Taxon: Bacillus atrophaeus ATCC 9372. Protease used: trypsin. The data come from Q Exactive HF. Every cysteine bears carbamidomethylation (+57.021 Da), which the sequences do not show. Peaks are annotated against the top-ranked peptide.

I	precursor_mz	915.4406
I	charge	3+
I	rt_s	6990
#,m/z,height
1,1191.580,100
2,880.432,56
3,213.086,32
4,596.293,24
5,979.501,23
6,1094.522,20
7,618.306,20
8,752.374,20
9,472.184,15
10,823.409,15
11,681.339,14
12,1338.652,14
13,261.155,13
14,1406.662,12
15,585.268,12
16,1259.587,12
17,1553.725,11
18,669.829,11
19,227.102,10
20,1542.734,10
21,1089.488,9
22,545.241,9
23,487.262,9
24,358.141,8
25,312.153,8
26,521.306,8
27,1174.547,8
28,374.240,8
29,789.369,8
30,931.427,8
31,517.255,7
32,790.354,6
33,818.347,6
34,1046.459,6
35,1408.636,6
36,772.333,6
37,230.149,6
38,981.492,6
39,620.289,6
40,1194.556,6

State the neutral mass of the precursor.
Mass (neutral) 2743.300 Da, computed as (m/z − 1.00728) × 3.

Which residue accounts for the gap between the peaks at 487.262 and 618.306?
Delta = 131.044; match: methionine (M) (residue mass 131.040).

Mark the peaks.
1191.580 is y11, 880.432 is y8, 213.086 is int PD, 596.293 is y11^2, 979.501 is y9, 1094.522 is y10, 618.306 is b5, 752.374 is y6, 472.184 is int PEMN, 823.409 is y7, 681.339 is y5, 1338.652 is y12, 261.155 is y2, 1406.662 is b12, 585.268 is int PEMNI, 1259.587 is b11, 1553.725 is b13, 669.829 is y12^2, 227.102 is int PE, 1542.734 is y14, 1089.488 is b9, 545.241 is b9^2, 487.262 is b4, 358.141 is int MPE, 312.153 is int PDV, 521.306 is y4, 1174.547 is y11-NH3, 374.240 is y3, 517.255 is int KWAM, 230.149 is b2

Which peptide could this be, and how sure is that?
TKWAMPEMNIGFFPDVGAACFLNK (0.99)